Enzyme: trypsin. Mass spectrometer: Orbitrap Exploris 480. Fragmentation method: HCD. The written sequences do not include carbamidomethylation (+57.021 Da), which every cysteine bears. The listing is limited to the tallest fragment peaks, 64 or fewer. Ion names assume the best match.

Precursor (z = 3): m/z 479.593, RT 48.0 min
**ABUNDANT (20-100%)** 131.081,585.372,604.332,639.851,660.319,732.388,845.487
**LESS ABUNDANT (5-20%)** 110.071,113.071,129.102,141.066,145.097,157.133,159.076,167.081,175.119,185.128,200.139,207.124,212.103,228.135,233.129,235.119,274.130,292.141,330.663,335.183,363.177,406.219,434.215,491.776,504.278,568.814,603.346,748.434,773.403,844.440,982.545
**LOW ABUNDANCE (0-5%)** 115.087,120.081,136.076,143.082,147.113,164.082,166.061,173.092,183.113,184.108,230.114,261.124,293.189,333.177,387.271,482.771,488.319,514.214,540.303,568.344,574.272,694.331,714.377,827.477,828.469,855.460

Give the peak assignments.
| m/z | ion |
|---|---|
| 175.119 | y1 +R |
| 387.271 | y3 +IV |
| 488.319 | y4 +T |
| 585.372 | y5 +P |
| 293.189 | y5^2+ |
| 748.434 | y6 +Y |
| 845.487 | y7 +P |
| 982.545 | y8 +H |
| 491.776 | y8^2+ |
| 540.303 | y9^2+ +P |
| 568.814 | y10^2+ +G |
| 604.332 | y11^2+ +A |
| 639.851 | y12^2+ +A |
| 159.076 | b2 +GT |
| 230.114 | b3 +A |
| 568.344 | y5-NH3 |
| 827.477 | y7-H2O |
| 828.469 | y7-NH3 |
| 482.771 | y8-H2O^2+ |
| 141.066 | b2-H2O |
| 212.103 | b3-H2O |
| 574.272 | b7-H2O |
| 131.081 | a2 |
| 115.087 | internal AA-CO |
| 143.082 | internal AA |
| 145.097 | internal TA-CO |
| 173.092 | internal TA |
| 207.124 | internal PH-CO |
| 233.129 | internal PY-CO |
| 235.119 | internal PH |
| 261.124 | internal PY |
| 292.141 | internal GPH |
| 363.177 | internal AGPH |
| 110.071 | imm. H |
| 136.076 | imm. Y |

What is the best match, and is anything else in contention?
GTAAGPHPYPTIVR - very high

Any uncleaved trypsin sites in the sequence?
No missed cleavages.

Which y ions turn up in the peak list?
y1, y3, y4, y5, y6, y7, y8, y9, y10, y11 and y12.

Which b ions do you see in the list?
b2 and b3.

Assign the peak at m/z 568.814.
The ion observed at m/z 568.814 is y10^2+. It represents the last 10 residues (GPHPYPTIVR), charge 2+.